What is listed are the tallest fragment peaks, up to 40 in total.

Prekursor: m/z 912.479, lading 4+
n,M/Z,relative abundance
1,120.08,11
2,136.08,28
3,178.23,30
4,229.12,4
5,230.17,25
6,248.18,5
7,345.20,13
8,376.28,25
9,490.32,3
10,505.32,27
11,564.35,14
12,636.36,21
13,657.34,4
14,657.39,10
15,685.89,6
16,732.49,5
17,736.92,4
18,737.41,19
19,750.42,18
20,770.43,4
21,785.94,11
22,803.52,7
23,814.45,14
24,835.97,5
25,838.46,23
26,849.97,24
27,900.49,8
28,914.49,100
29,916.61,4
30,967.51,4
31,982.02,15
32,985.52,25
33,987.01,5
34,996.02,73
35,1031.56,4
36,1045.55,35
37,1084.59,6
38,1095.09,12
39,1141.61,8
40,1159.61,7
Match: [+229.1629]-DPTNIK[+229.1629]WGEAGAEYVVESTGVFTTMEK[+229.1629]
Certainty: 99%
Other contenders: none found
Calculated mass: 3645.8845 Da | Share of listed intensity explained: 87% | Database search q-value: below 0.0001 | Neutral mass: 3645.887 Da | Residues whose order the peaks leave open: P2-N4, S18-T19
Ions assigned: y1 = 376.28; y2 = 505.32; y3 = 636.36; y4 = 737.41; y5 = 838.46; y6 = 985.52; y7 = 1084.59; y8 = 1141.61; b1 = 345.20; b4 = 657.34; b5 = 770.43; b6^2+ = 564.35; b7^2+ = 657.39; b8^2+ = 685.89; b9^2+ = 750.42; b10^2+ = 785.94; b11^2+ = 814.45; b12^2+ = 849.97; b13^2+ = 914.49; b14^2+ = 996.02; b15^2+ = 1045.55; b16^2+ = 1095.09; b17^2+ = 1159.61; y6-H2O = 967.51; b14-H2O^2+ = 987.01; int(VE) = 229.12; imm. F = 120.08; imm. Y = 136.08; tag ion = 230.17

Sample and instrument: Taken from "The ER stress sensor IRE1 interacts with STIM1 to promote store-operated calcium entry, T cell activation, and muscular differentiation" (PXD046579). Sampled organism(s): Mus musculus. Sample details: strain: mouse embryonic fibroblasts; material: cells; medium: 25 mM glucose medium; extract: Fe-NTA phosphopeptide enrichment; mixed genotypes: IRE1 knockout and IRE1 knockout with IRE1-HA re-expression. The sample was digested using trypsin. MS2 spectra: HCD, acquired on Orbitrap Fusion Lumos.